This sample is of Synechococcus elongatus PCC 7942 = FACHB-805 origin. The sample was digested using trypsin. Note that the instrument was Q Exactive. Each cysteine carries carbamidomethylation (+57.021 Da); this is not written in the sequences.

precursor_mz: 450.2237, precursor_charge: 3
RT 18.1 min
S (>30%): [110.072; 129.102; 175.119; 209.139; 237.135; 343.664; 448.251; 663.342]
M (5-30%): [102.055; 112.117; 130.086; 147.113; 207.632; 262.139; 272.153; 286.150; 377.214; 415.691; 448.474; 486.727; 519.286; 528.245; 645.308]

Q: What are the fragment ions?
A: 175.119 = y(1) +R | 377.214 = y(3) +TT | 448.251 = y(4) +A | 519.286 = y(5) +A | 663.342 = y(7) +GS | 286.150 = b(4)(2+) | 343.664 = b(5)(2+) +D | 415.691 = b(7)(2+) +GS | 486.727 = b(9)(2+) +AA | 528.245 = b(10)-H2O(2+) | 102.055 = Imm-E

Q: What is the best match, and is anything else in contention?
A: RREEDGSAATTR (99%)

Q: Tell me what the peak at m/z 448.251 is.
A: What appears at m/z 448.251 is y(4), namely the last 4 residues (ATTR), charge 1+.

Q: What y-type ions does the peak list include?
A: y1, y3, y4, y5 and y7.

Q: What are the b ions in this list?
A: b4, b5, b7 and b9.

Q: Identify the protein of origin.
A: Lipoprotein (Synpcc7942_0820, Q31Q17), residues 127 to 138; it is shared, with other genes numbering 1.